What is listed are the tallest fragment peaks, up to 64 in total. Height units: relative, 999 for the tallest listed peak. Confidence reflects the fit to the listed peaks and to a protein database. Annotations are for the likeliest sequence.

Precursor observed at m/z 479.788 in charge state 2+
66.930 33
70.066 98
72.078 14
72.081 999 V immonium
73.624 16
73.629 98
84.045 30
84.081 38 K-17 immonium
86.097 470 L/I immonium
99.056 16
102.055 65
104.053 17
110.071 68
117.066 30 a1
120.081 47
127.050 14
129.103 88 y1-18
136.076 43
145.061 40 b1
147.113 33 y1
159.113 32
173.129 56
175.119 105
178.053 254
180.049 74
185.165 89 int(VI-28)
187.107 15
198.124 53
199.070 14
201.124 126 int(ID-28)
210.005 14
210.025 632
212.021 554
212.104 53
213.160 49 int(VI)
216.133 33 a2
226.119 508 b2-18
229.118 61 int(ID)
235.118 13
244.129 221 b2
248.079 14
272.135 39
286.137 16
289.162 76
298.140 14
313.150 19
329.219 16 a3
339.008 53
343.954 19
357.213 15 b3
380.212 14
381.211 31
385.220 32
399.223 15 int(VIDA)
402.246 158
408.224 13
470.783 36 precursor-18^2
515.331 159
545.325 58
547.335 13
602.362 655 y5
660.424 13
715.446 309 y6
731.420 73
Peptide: (+57.02)-SVIDAIRK
Probability: 0.45
Alternatives: IDLTLLNR via the M+1 peak [0.05]; other [0.50]

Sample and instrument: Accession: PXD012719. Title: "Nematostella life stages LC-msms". Taxon: Nematostella vectensis. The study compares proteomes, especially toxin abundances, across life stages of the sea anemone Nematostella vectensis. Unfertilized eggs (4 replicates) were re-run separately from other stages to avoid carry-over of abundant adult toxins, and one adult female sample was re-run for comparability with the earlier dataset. The protease here was trypsin. Acquired on Q Exactive with HCD.